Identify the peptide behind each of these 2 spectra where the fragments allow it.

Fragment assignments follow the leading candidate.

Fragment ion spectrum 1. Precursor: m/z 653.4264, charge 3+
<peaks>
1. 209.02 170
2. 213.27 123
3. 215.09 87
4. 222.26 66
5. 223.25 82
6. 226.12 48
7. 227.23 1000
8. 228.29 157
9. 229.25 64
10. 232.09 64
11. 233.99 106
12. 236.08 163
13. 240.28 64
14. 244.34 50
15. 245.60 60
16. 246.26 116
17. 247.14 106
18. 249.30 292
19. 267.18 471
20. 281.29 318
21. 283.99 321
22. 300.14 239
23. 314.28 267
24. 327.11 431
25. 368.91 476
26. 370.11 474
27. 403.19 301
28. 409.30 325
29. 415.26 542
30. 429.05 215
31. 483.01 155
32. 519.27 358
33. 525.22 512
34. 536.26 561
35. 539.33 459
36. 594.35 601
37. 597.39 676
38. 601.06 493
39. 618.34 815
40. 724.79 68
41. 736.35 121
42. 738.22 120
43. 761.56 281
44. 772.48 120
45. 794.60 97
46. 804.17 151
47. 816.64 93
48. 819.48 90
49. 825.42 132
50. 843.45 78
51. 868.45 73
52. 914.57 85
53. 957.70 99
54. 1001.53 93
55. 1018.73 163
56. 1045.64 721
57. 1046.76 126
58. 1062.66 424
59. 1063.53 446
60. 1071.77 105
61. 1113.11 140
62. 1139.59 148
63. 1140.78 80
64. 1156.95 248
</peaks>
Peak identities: none made
Peptide: unknown

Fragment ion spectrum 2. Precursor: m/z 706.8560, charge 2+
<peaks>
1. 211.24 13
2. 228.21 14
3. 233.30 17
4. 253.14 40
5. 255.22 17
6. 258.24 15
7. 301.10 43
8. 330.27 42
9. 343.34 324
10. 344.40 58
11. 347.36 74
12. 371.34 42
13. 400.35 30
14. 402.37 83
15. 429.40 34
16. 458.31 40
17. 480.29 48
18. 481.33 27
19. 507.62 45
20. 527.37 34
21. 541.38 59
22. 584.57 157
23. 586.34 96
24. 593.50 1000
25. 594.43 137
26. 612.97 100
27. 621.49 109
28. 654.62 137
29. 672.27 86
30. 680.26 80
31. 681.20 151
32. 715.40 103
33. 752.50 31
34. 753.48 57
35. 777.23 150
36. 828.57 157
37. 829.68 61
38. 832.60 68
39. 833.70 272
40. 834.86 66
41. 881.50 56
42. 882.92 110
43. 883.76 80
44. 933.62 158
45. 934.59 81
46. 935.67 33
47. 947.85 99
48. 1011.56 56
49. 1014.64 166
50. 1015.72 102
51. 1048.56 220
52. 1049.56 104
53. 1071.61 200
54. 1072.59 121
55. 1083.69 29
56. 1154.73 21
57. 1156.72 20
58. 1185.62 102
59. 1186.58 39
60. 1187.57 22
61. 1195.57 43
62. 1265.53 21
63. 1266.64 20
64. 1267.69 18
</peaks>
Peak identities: 402.37: y4 | 832.60: y8 | 933.62: y9 | 1048.56: y10 | 1185.62: y11 | 593.50: y11 2+ | 228.21: b2 | 480.29: b4 | 1011.56: b9 | 1195.57: b11 | 584.57: y11-H2O 2+ | 211.24: b2-NH3 | 347.36: b3-H2O | 934.59: y9 isotope | 1049.56: y10 isotope | 1186.58: y11 isotope
Peptide: NIHDTSDLDAIAK
Estimated confidence: 90%
Competing matches: none close

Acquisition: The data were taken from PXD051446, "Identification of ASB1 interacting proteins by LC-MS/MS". Biological source: Mus musculus. The peptides come from proteins digested with trypsin. Tandem mass spectra were obtained on LTQ Orbitrap Velos. Fragments were measured at unit resolution, so match them within 0.5 m/z.